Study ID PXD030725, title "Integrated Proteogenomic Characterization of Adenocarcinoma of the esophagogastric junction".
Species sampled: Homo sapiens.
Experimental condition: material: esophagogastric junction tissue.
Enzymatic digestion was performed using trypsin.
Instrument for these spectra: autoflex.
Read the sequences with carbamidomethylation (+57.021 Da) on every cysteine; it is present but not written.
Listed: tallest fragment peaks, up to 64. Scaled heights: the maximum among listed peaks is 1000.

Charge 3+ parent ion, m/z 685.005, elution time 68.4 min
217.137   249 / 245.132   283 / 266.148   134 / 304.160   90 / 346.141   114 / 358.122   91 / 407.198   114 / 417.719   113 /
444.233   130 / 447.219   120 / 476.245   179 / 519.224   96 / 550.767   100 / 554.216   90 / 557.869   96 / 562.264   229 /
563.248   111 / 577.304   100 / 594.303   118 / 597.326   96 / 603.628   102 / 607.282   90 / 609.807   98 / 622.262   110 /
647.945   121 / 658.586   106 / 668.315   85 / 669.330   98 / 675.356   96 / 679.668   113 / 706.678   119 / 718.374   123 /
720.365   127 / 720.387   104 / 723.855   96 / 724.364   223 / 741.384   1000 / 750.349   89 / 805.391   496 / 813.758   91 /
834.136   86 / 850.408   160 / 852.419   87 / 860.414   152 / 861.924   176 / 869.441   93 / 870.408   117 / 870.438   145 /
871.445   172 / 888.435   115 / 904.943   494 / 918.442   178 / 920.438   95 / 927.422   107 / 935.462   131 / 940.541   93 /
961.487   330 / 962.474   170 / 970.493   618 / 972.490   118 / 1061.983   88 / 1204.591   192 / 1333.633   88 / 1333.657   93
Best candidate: MLAQYIESFTQGSIEAHK - very strong, 99%
Molecular formula: C91H141N23O29S | Calculated mass: 2051.9986 Da | Cleavages seen: 10 of 17 | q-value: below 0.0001 | From protein: Dipeptidyl peptidase 3 (DPP3, Q9NY33) | Position in protein: 277-294 | Organism: Homo sapiens
Interpreted peaks: 217.137 = a2, 245.132 = b2, 444.233 = b4, 476.245 = LAQY internal, 550.767 = y10-NH3++, 597.326 = y5, 603.628 = y16+++, 607.282 = b5, 720.365 = b6, 723.855 = y13++, 724.364 = y7-NH3, 741.384 = y7, 805.391 = y14++, 852.419 = y8-NH3, 860.414 = y15-H2O++, 869.441 = y8, 904.943 = y16++, 918.442 = b8-H2O, 961.487 = y17++, 970.493 = y9, 1204.591 = y11, 1333.633 = y12